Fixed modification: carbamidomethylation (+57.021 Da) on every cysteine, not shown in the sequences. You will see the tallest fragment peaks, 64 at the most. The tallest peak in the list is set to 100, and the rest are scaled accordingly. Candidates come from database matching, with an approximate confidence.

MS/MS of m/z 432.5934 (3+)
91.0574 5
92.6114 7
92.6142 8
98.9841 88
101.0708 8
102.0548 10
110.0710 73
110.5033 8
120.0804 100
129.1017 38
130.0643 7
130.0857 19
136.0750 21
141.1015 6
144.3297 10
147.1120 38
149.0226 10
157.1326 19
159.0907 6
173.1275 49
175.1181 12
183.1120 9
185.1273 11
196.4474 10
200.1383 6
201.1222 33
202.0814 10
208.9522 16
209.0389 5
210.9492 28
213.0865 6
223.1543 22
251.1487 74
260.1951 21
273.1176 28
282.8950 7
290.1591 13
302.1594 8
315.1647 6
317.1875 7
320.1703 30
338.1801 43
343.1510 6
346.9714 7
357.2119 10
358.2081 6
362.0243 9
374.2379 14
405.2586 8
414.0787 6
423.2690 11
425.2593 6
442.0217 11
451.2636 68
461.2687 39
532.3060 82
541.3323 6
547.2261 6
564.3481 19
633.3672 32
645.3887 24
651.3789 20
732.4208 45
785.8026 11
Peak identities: [(147.1120, "y1 +K"), (260.1951, "y2 +L"), (374.2379, "y3 +N"), (461.2687, "y4 +S"), (532.3060, "y5 +A"), (645.3887, "y6 +L"), (732.4208, "y7 +S"), (251.1487, "b2 +HL"), (338.1801, "b3 +S"), (451.2636, "b4 +I"), (564.3481, "b5 +I"), (651.3789, "b6 +S"), (129.1017, "y1-H2O"), (130.0857, "y1-NH3"), (357.2119, "y3-NH3"), (320.1703, "b3-H2O"), (633.3672, "b6-H2O"), (317.1875, "b6-H2O++"), (223.1543, "a2"), (423.2690, "a4"), (157.1326, "internal LA-CO"), (173.1275, "internal LS-CO"), (183.1120, "internal LS-H2O"), (185.1273, "internal LA"), (201.1222, "internal LS"), (202.0814, "internal SN"), (273.1176, "internal ASN"), (315.1647, "internal SNL"), (110.0710, "immonium H")]
Candidates:
1. HLSIISLASNLK (high)
PTMs: none | Formula: C58H102N16O17 | Error: -1.9 ppm | Intensity explained: 65% | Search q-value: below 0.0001 | Protein match: COP9 constitutive photomorphogenic homolog subunit 7A (COPS7A, A0A671YEV1) | Protein positions: 85-96 | Species: Sparus aurata | Neutral mass: 1294.758 Da

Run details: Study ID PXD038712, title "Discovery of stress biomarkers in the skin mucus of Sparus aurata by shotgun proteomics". The biological source of the sample is Sparus aurata. Sample details: material: skin mucus; treatment: hypoxia. The proteins underwent trypsin digestion. These spectra were measured on Q Exactive.